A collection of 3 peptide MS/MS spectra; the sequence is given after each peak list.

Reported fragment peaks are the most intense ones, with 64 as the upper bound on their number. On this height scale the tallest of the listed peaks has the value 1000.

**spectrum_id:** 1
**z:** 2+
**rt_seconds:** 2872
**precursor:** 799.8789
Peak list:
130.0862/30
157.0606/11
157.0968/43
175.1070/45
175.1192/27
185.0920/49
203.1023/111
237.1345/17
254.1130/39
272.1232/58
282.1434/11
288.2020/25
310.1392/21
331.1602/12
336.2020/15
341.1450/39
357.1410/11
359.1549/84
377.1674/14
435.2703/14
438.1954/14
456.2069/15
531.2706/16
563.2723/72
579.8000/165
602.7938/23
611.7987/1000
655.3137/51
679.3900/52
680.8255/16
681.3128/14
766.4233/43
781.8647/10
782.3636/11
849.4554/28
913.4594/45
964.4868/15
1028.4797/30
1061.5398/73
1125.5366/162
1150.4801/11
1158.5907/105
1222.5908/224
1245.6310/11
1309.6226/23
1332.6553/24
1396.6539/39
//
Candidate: TTSSPPDM[Oxidation]SPFFLR (prob. 99%)
Calculated monoisotopic mass: 1597.7446 Da | Protein: E3 ubiquitin-protein ligase UBR4 (UBR4, Q5T4S7)
Fragment assignments: 611.7987 is y10++; 1222.5908 is y10+; 579.8000 is y10-CH4SO++; 1125.5366 is y9+; 203.1023 is b2+; 1158.5907 is y10-CH4SO+; 359.1549 is b4-H2O+; 1061.5398 is y9-CH4SO+; 563.2723 is y9++; 272.1232 is b3-H2O+; 679.3900 is y5+; 655.3137 is y11++; 185.0920 is b2-H2O+; 913.4594 is y7+; 175.1070 is a2+; 766.4233 is y6+; 1396.6539 is y12+; 1028.4797 is y8+; 849.4554 is y7-CH4SO+; 175.1192 is y1+; 288.2020 is y2+; 1332.6553 is y12-CH4SO+; 602.7938 is y10-H2O++; 1309.6226 is y11+; 310.1392 is internal PPD; 531.2706 is y9-CH4SO++; 964.4868 is y8-CH4SO+; 456.2069 is b5-H2O+; 435.2703 is y3+; 377.1674 is b4+; 282.1434 is internal SPP; 1245.6310 is y11-CH4SO+

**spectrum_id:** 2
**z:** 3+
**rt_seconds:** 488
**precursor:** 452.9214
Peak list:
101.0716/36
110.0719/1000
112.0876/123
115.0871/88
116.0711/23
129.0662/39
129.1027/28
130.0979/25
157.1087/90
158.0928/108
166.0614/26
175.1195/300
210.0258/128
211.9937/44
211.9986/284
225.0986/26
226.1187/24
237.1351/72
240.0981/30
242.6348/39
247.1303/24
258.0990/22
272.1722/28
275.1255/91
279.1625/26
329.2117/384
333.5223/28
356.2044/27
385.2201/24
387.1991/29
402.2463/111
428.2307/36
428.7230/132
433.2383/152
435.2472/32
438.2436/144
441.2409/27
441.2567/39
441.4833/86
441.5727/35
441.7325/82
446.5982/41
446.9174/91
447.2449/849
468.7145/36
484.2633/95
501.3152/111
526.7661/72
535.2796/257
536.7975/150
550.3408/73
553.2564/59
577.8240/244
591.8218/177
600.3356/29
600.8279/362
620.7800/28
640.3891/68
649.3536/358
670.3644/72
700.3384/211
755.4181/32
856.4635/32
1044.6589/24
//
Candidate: RQAQTDRVNLR (prob. 99%)
Calculated monoisotopic mass: 1355.7382 Da
Fragment assignments: 447.2449 is parent-NH3+++; 329.2117 is y5++; 600.8279 is y10++; 175.1195 is y1+; 535.2796 is b9++; 700.3384 is b6+; 591.8218 is b10++; 536.7975 is y9++; 428.7230 is b7++; 112.0876 is Imm-R-NH3; 402.2463 is y3+; 501.3152 is y4+; 158.0928 is y1-NH3+; 484.2633 is b4+; 446.9174 is parent-H2O+++; 157.1087 is y1-H2O+; 526.7661 is b9-NH3++; 640.3891 is y5-NH3+; 242.6348 is b4++; 101.0716 is Imm-Q; 856.4635 is y7-NH3+; 755.4181 is y6-NH3+; 356.2044 is b3+; 385.2201 is y3-NH3+

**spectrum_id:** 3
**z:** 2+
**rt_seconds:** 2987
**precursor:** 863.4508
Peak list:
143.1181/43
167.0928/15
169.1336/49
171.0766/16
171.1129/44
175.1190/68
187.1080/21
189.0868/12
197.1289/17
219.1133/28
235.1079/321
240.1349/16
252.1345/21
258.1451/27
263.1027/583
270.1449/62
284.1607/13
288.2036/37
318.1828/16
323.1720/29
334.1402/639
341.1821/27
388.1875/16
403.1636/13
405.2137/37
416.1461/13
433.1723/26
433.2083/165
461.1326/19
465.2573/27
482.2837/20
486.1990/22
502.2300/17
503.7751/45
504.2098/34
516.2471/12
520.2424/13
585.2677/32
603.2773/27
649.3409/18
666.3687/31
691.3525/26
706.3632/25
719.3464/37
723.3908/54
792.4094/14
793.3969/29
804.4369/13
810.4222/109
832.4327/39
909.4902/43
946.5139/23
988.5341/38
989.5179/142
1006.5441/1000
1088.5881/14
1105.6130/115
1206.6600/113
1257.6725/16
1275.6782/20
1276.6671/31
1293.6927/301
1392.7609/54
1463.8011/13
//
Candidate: DFAVSTVPVSGPSHLRG (prob. 99%)
Calculated monoisotopic mass: 1724.8846 Da | Protein: Putative hydrolase DDAH2 (DDAH2, O95865)
Fragment assignments: 1006.5441 is y10+; 334.1402 is b3+; 263.1027 is b2+; 235.1079 is a2+; 1293.6927 is y13+; 433.2083 is b4+; 989.5179 is y10-NH3+; 1105.6130 is y11+; 1206.6600 is y12+; 810.4222 is y8+; 1392.7609 is y14+; 723.3908 is y7+; 169.1336 is internal VP-CO; 503.7751 is y10++; 171.1129 is internal AV; 909.4902 is y9+; 143.1181 is internal AV-CO; 988.5341 is y10-H2O+; 405.2137 is a4+; 1276.6671 is y13-NH3+; 666.3687 is y6+; 793.3969 is y8-NH3+; 219.1133 is internal FA; 258.1451 is internal AVS; 603.2773 is b6-H2O+; 341.1821 is internal PVSG; 465.2573 is y4-NH3+; 706.3632 is y7-NH3+; 187.1080 is internal VS; 482.2837 is y4+; 1275.6782 is y13-H2O+; 649.3409 is y6-NH3+; 502.2300 is b5-H2O+; 197.1289 is internal VP; 318.1828 is internal FAV; 240.1349 is internal AVS-H2O; 171.0766 is internal ST-H2O; 792.4094 is y8-H2O+; 1088.5881 is y11-NH3+; 284.1607 is internal PVS; 1463.8011 is y15+; 520.2424 is b5+; 189.0868 is internal ST

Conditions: The sample originates from Homo sapiens. The experiment used HCD for fragmentation.